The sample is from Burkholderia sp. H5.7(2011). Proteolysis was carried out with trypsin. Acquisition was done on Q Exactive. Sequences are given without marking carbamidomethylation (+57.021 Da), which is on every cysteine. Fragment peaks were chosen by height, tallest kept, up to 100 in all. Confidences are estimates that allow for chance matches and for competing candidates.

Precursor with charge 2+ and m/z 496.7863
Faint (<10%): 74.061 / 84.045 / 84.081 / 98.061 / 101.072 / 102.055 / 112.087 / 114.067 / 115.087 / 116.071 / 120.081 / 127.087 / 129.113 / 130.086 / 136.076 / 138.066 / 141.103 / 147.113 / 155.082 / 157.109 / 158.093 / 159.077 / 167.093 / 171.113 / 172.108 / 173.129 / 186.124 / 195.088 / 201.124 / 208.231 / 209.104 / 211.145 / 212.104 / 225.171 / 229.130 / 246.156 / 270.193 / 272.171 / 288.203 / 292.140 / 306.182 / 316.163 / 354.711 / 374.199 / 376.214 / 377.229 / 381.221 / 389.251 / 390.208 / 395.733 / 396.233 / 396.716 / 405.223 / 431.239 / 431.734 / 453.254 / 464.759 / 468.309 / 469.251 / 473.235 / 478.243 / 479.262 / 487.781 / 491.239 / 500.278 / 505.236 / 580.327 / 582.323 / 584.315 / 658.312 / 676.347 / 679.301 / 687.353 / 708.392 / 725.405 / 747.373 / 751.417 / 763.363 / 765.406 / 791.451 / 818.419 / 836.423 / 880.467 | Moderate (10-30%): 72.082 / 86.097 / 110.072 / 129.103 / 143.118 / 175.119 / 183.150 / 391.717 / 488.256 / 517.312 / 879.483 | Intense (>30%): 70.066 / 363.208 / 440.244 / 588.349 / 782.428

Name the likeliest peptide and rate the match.
LPGHAQTLR, 99%

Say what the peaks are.
| m/z | ion |
|---|---|
| 70.07 | imm. P |
| 74.06 | imm. T |
| 84.05 | imm. Q-NH3 |
| 86.10 | imm. L/I |
| 101.07 | imm. Q |
| 110.07 | imm. H |
| 112.09 | imm. R-NH3 |
| 127.09 | internal PG-CO |
| 129.11 | imm. R |
| 155.08 | internal PG |
| 157.11 | y1-H2O |
| 158.09 | y1-NH3 |
| 167.09 | internal GH-CO |
| 175.12 | y1 |
| 183.15 | a2 |
| 195.09 | internal GH |
| 209.10 | internal HA |
| 211.15 | b2 |
| 270.19 | y2-H2O |
| 288.20 | y2 |
| 292.14 | internal PGH |
| 363.21 | y6++ |
| 377.23 | a4 |
| 389.25 | y3 |
| 391.72 | y7++ |
| 405.22 | b4 |
| 431.24 | y8-H2O++ |
| 431.73 | y8-NH3++ |
| 440.24 | y8++ |
| 487.78 | precursor-H2O++ |
| 491.24 | internal PGHAQ |
| 500.28 | y4-NH3 |
| 517.31 | y4 |
| 588.35 | y5 |
| 687.35 | b7-H2O |
| 725.41 | y6 |
| 765.41 | y7-NH3 |
| 782.43 | y7 |
| 879.48 | y8 |

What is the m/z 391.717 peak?
At m/z 391.717: y7++, corresponding to the last 7 residues (GHAQTLR), charge 2+.

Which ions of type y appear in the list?
y1, y2, y3, y4, y5, y6, y7 and y8.

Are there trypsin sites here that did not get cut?
None.